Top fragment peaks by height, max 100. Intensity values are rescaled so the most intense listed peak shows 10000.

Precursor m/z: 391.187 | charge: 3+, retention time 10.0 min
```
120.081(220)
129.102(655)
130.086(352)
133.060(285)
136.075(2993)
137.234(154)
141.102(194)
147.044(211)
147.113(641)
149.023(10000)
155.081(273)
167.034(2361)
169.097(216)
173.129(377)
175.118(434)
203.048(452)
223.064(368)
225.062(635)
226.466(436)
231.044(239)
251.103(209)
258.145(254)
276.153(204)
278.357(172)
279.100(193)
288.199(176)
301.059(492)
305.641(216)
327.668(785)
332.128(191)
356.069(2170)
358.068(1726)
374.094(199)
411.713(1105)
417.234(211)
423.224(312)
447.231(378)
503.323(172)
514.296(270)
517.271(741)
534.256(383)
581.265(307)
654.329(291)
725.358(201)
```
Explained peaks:
| m/z | ion |
|---|---|
| 175.12 | y1 |
| 517.27 | y5 |
| 654.33 | y6 |
| 327.67 | y6++ |
| 411.71 | y8++ |
| 447.23 | y9++ |
| 279.10 | b2 |
| 251.10 | a2 |
| 136.08 | imm Y |
First choice: YDAPAHGVADR
Posterior probability: 99%
PTMs: none | Molecular formula: C50H74N16O17 | Calculated monoisotopic mass: 1170.5418 Da | Explained intensity: 22% | Cleavages seen: 5 of 10 | Precursor neutral mass: 1170.539 Da | Order taken from the database: Y1-D2, P4-A5, G7-D10

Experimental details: The protease used was trypsin. Data were collected with HCD fragmentation on orbitrap.